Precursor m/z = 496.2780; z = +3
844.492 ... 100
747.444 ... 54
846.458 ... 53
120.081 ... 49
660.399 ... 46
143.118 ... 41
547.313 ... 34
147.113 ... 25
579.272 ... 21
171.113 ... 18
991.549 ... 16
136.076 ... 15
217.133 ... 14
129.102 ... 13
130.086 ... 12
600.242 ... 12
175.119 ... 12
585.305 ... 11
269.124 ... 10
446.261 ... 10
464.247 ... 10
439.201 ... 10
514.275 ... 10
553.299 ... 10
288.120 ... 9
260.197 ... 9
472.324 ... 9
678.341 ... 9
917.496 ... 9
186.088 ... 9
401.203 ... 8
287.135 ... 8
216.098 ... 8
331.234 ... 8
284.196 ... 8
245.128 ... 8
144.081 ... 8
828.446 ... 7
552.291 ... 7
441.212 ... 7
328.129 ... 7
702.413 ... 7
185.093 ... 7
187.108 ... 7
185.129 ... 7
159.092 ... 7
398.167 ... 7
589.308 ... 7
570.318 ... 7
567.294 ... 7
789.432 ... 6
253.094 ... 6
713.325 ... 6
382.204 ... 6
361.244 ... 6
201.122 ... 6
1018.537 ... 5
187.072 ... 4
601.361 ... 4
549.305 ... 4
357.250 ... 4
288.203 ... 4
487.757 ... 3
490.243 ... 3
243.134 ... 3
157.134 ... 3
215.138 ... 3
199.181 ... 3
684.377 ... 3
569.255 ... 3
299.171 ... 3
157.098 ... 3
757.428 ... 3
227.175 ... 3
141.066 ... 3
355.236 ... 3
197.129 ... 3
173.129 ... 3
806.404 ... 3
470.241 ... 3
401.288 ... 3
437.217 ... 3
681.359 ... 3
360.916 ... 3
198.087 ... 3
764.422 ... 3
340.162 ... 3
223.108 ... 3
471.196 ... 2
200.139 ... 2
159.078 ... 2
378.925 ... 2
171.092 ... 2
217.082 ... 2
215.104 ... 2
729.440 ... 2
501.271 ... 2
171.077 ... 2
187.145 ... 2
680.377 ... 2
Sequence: GLLANTAGELTDAIK 90%
Modifications: none | Monoisotopic mass: 1485.8039 Da | Error: +5.6 ppm | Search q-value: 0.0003 | Protein: Pyruvate decarboxylase (SMACR_03633, A0A8S9A2M8)
Annotated peaks: y8 (846.458) | y6 (660.399) | a2 (143.118) | y5 (547.313) | y1 (147.113) | b2 (171.113) | y1-H2O (129.102) | y1-NH3 (130.086) | int. ANT-H2O (269.124) | y4 (446.261) | b6-NH3 (553.299) | int. TDA (288.120) | y2 (260.197) | y9 (917.496) | int. GELT (401.203) | int. ANT (287.135) | y3 (331.234) | b3 (284.196) | y8-H2O (828.446) | b6 (570.318) | y7 (789.432) | y10 (1018.537) | int. LAN (299.171) | b4 (355.236) | b8-NH3 (681.359) | b8-H2O (680.377)

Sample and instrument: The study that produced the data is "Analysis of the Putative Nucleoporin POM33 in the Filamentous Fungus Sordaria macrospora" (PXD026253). The sample material stems from Sordaria macrospora. Sample details: material: mycelium; medium: biomalt maize medium (BMM), liquid; time: 3 days growth; extract: anti-TagRFP-T pulldown, in-gel tryptic digest. Digested with trypsin. For these measurements the instrument was Q Exactive HF. The peak lists were processed by MaxQuant, which moves fragments of known charge to their 1+ m/z.